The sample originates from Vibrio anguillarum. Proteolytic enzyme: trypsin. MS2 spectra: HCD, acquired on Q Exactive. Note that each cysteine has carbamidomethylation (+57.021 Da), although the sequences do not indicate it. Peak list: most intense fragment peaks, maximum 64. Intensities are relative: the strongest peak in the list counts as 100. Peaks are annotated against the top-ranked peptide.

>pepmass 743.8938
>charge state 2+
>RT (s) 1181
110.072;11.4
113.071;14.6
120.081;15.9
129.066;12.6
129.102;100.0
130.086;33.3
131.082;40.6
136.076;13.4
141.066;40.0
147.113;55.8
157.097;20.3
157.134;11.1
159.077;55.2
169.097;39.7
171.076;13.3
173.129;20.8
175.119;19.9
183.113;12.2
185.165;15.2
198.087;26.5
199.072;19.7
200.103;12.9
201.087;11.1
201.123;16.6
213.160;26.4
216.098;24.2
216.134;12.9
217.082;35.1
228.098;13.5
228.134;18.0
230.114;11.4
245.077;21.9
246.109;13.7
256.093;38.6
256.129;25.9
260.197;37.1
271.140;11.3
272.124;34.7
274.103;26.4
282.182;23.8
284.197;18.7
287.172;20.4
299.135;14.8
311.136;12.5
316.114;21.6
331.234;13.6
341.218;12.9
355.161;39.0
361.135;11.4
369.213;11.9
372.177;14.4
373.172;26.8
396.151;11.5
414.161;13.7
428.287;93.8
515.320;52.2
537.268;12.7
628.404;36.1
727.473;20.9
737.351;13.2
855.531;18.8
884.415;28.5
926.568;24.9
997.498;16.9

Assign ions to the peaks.
- 129.10: y1-H2O
- 130.09: y1-NH3
- 131.08: a2
- 141.07: b2-H2O
- 147.11: y1
- 159.08: b2
- 198.09: b3-H2O
- 216.10: b3
- 228.10: int(SGT-H2O)
- 246.11: int(SGT)
- 256.09: int(GTD-H2O)
- 256.13: int(SPA)
- 260.20: y2
- 274.10: int(GTD)
- 282.18: int(PAI)
- 299.14: b4-H2O
- 316.11: int(DEA)
- 331.23: y3
- 341.22: int(QVL)
- 361.14: int(SGTD)
- 369.21: int(LSPA)
- 414.16: b5-H2O
- 428.29: y4
- 515.32: y5
- 628.40: y6
- 727.47: y7
- 855.53: y8
- 926.57: y9

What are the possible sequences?
1. ASGTDEAQVLSPAIK, near certain

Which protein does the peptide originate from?
Large ribosomal subunit assembly factor BipA (typA, A0A191W0T4), residues 552 to 566.

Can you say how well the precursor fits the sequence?
The calculated m/z equals 743.8910; accordingly, the error equals +3.7 ppm.

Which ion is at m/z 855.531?
The signal at m/z 855.531 corresponds to y8, namely the last 8 residues (QVLSPAIK), charge 1+.